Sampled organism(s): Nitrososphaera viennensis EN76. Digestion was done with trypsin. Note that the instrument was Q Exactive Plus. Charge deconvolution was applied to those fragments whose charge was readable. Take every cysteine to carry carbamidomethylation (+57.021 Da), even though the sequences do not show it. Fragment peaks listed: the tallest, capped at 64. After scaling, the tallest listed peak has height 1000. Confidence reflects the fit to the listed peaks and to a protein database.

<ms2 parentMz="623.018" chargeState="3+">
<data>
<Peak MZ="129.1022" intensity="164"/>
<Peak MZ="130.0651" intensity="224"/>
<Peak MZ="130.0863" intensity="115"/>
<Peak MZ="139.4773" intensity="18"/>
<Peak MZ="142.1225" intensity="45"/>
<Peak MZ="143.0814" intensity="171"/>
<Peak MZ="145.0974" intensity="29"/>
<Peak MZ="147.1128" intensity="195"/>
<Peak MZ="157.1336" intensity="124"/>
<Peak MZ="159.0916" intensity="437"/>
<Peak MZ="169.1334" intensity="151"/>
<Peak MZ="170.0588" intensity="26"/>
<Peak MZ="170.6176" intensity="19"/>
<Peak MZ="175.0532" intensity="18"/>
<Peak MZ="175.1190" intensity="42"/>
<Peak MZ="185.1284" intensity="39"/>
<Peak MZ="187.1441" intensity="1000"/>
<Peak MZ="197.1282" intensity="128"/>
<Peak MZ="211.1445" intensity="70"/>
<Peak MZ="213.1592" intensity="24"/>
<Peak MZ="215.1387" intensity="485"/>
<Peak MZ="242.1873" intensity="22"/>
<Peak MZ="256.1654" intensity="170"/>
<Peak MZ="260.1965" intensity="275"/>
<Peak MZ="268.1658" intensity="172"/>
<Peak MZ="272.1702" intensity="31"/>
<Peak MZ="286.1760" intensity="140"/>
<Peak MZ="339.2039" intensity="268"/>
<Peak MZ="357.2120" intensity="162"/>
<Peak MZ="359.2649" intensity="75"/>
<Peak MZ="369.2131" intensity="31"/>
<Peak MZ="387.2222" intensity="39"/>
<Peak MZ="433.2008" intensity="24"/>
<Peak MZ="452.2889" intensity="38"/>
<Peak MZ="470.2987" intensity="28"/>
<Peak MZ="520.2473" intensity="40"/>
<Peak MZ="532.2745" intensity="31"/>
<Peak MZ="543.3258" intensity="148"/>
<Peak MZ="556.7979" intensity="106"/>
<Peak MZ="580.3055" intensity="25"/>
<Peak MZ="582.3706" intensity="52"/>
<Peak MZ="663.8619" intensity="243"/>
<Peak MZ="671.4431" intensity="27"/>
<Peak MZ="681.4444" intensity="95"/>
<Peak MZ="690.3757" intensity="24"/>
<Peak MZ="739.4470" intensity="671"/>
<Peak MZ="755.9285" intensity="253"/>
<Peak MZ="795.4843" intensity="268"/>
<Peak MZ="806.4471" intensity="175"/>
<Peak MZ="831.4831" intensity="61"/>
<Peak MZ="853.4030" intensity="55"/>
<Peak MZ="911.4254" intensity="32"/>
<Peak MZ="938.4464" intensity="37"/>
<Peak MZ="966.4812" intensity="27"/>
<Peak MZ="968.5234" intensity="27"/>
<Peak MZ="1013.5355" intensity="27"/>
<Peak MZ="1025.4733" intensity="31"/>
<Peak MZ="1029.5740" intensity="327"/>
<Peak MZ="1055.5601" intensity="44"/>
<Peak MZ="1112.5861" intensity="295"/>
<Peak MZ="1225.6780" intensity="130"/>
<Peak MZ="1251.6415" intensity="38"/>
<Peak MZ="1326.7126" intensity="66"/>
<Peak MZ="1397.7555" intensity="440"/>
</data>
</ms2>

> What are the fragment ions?
175.1190: y1; 272.1702: y2; 543.3258: y5; 739.4470: y7; 806.4471: y15^2; 582.3706: b6; 681.4444: b7; 795.4843: b8; 256.1654: internal-GVV; 369.2131: internal-SALP; 159.0916: W immonium

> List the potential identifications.
- RVAGVVVNWM(+15.99)PVSALPR, confident

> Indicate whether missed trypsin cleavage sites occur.
Cleavage did not occur after R1; the total is 1.

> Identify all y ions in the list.
y1, y2, y5, y7 and y15.

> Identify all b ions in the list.
b6, b7 and b8.